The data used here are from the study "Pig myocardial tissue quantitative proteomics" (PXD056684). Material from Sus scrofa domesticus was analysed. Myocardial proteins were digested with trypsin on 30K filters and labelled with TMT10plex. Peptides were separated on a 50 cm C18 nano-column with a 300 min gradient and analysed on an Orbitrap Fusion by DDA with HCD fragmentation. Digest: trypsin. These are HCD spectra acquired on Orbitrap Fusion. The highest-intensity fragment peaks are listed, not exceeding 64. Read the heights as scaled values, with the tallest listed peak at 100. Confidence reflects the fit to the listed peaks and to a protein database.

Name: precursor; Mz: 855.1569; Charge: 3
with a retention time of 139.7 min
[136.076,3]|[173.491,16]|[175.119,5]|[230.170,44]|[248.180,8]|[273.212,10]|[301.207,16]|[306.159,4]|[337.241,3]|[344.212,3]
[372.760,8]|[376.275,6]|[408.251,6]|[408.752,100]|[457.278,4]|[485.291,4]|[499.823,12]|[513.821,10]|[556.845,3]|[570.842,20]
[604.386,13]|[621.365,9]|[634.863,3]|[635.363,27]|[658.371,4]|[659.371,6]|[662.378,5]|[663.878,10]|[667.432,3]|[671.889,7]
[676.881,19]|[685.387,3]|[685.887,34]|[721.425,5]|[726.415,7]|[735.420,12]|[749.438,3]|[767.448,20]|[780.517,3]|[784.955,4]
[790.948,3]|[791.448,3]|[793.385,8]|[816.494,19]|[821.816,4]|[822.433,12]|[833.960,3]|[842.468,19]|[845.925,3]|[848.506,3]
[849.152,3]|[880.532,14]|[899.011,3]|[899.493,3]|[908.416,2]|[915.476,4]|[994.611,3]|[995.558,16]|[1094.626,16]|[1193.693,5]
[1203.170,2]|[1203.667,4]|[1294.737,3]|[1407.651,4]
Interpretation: [TMT6plex]-NK[TMT6plex]DPLNETVVDLYK[Succinyl]K[TMT6plex] - 0.90
Molecular formula: C107[13C]12H194N23[15N]3O35; Calculated monoisotopic mass: 2562.4514 Da; Explained intensity: 67%; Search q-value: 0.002; Residues whose order the peaks leave open: K2-D3
Labelled peaks: 136.08: imm Y, 230.17: tag ion, 344.21: b1, 376.28: y1, 408.75: b3^2+, 457.28: b4^2+, 513.82: b5^2+, 570.84: b6^2+, 604.39: y2, 635.36: b7^2+, 676.88: b8-H2O^2+, 685.89: b8^2+, 726.42: b9-H2O^2+, 735.42: b9^2+, 749.44: y3-H2O, 767.45: y3, 784.96: b10^2+, 816.49: b3, 833.96: b11-NH3^2+, 842.47: b11^2+, 849.15: prec-H2O^3+, 880.53: y4, 899.01: b12^2+, 995.56: y5, 1094.63: y6, 1193.69: y7, 1294.74: y8